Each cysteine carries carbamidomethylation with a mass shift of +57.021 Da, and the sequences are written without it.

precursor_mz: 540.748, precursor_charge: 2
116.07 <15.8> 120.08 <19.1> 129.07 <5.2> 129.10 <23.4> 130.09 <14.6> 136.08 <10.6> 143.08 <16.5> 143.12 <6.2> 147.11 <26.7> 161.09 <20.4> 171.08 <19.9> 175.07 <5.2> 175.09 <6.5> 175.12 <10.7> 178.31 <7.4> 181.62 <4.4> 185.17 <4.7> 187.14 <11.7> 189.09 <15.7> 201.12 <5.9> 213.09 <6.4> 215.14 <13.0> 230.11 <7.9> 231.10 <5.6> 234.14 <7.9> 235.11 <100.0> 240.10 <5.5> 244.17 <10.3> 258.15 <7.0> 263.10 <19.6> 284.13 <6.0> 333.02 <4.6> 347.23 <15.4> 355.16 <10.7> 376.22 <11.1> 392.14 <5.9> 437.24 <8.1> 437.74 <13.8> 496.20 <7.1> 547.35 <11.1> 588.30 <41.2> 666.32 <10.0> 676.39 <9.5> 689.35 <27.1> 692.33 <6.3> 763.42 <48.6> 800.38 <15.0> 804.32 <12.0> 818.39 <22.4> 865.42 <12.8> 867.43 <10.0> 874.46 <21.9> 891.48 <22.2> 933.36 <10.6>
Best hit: DFETPDAASK, probability 99%
Modifications: none
Calculated mass: 1079.4771 Da
Explained intensity: 45%
Cleavages seen: 6 of 9
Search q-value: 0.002
Neutral mass: 1079.481 Da
Annotation: 120.08 imm F, 129.10 y1-H2O, 130.09 y1-NH3, 147.11 y1, 230.11 int AAS, 234.14 y2, 235.11 a2, 263.10 b2, 284.13 int PDA, 355.16 int PDAA, 376.22 y4, 392.14 b3, 588.30 y6, 689.35 y7, 800.38 y8-H2O, 818.39 y8

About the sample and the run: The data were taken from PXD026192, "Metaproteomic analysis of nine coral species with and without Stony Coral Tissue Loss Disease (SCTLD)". The sample: organism: Diploria labyrinthiformis; material: coral nubbin (tissue with skeleton). Protein cleavage by trypsin. Mass spectrometer: Orbitrap Fusion Lumos.